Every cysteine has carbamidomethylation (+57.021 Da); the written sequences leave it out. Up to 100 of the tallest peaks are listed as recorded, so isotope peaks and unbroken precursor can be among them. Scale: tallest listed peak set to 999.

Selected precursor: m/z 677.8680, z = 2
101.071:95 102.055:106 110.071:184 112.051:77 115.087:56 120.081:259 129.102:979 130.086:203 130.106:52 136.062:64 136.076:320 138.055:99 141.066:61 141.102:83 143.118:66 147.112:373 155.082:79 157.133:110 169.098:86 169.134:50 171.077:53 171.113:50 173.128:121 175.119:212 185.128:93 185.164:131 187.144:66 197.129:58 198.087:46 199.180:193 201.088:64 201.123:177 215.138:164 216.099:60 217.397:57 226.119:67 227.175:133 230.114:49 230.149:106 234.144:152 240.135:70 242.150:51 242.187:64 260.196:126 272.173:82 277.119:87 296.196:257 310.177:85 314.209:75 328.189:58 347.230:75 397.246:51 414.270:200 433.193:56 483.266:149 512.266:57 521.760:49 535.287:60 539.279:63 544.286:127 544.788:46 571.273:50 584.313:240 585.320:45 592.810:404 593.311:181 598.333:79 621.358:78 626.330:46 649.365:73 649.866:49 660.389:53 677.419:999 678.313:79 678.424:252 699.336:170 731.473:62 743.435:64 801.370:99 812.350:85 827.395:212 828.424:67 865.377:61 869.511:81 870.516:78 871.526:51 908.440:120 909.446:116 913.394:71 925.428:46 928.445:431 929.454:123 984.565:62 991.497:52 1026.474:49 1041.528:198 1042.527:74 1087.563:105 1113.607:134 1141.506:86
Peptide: LSILTQDTPNPR
Reliability: firm
Mods: none
Calculated monoisotopic mass: 1353.7252 Da
Error: -2.8 ppm
Matched intensity: 21%
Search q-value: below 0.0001
Protein: Uncharacterized protein isoform X1 (zgc:110319, A0AC58H2B1)
Location: 52-63
Measured neutral mass: 1353.721 Da
What each peak is:
175.119: y1 +R
272.173: y2 +P
483.266: y4 +PN
584.313: y5 +T
699.336: y6 +D
827.395: y7 +Q
928.445: y8 +T
1041.528: y9 +L
201.123: b2 +LS
314.209: b3 +I
512.266: y9-H2O^2+
296.196: b3-H2O
173.128: a2
101.071: Imm-Q
585.320: y5 M+1
929.454: y8 M+1
1042.527: y9 M+1

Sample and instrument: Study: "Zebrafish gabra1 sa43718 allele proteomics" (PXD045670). The sample originates from Danio rerio. Conditions of this sample: material: whole brain homogenate. The protein sample was treated with trypsin for digestion. Data were collected on Q Exactive.